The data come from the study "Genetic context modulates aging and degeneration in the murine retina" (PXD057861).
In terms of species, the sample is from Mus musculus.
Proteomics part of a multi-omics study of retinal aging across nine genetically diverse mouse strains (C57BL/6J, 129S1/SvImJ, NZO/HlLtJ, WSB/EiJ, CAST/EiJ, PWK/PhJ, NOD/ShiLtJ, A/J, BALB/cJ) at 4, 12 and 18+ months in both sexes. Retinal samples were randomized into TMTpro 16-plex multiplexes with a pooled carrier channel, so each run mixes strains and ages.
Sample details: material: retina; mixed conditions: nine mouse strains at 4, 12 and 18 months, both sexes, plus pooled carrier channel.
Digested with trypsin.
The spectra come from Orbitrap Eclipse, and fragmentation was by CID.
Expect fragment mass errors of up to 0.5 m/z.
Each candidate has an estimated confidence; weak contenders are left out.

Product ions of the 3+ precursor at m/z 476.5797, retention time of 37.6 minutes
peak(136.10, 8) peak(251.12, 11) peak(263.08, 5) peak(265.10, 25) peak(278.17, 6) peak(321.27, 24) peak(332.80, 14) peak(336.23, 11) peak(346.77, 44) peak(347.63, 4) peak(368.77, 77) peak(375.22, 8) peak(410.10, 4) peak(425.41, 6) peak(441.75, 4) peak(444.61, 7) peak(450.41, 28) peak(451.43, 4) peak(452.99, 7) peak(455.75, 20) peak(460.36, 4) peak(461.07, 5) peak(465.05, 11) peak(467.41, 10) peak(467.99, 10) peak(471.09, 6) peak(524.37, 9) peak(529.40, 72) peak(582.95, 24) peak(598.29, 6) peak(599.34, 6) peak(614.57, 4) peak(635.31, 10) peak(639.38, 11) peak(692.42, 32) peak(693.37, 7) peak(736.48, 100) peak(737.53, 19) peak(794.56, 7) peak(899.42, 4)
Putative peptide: [TMTpro]-SHYPDVYSR
How sure: high, 99%
Elemental formula: C58[13C]7H95N15[15N]2O19 | Monoisotopic mass: 1426.7166 Da | Mass error: +0.5 ppm | Observed mass: 1426.717 Da
Interpreted peaks:
136.10: imm. Y
265.10: b2++
346.77: b3++
368.77: y6++
425.41: y3
450.41: y7++
452.99: b5++
524.37: y4
529.40: b2
639.38: y5
692.42: b3
693.37: b3 isotope
736.48: y6
737.53: y6 isotope
899.42: y7